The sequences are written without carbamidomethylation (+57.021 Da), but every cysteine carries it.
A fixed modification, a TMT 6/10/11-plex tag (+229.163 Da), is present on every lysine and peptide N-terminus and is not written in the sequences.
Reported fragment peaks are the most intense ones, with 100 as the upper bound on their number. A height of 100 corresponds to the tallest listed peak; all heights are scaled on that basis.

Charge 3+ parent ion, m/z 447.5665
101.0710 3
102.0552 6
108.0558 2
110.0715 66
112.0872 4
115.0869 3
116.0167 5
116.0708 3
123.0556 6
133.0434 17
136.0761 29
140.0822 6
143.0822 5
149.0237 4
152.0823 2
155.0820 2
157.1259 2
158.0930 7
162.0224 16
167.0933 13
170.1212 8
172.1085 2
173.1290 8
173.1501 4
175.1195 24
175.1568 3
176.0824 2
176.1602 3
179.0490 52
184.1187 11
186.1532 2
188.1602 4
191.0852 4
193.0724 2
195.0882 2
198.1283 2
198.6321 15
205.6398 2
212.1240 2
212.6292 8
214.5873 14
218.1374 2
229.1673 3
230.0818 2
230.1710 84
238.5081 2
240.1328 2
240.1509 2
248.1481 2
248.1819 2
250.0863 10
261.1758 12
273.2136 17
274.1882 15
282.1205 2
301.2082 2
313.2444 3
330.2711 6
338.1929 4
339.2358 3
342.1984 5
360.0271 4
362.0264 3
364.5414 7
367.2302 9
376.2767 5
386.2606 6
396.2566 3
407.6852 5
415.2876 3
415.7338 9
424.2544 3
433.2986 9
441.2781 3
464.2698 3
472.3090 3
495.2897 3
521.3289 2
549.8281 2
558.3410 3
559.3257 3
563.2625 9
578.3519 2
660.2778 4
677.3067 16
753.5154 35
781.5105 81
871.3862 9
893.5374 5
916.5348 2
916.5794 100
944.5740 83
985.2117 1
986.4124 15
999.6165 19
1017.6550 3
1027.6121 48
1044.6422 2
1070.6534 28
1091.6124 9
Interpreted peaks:
179.0490,y1 +C
250.0863,y2 +A
367.2302,b1 +H
184.1187,b1(2+)
424.2544,b2 +G
212.6292,b2(2+)
781.5105,b3 +K
944.5740,b4 +Y
1091.6124,b5 +M[Oxidation]
1027.6121,b5-CH4SO
339.2358,a1
396.2566,a2
753.5154,a3
916.5794,a4
578.3519,internal GKY
110.0715,imm H
133.0434,imm C(cam)
136.0761,imm Y
230.1710,tag ion
ID: HGKYM[Oxidation]AC
Probability: 95%
Runners-up: none found
Modified residues: oxidation on M5; Chemical formula: C52[13C]8H95N13[15N]2O15S2; Theoretical neutral mass: 1339.6783 Da; Intensity explained: 59%; Backbone bonds with an ion: 6 of 6; Precursor neutral mass: 1339.678 Da; Residues the ladder does not order: none

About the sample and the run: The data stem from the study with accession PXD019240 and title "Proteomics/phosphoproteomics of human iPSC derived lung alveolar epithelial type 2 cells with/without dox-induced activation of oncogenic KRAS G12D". Species sampled: Homo sapiens. The sample: strain: iPSC line with NKX2-1 GFP and SFTPC tdTomato reporters; material: iPSC-derived alveolar epithelial type 2 cells; genotype: doxycycline-inducible KRAS G12D in AAVS1; extract: whole proteome; tmt mix: doxycycline vs vehicle. Proteolysis: trypsin. The peptides were measured on Q Exactive HF-X. Fragment m/z values are singly charged equivalents where a charge could be assigned, and as recorded otherwise.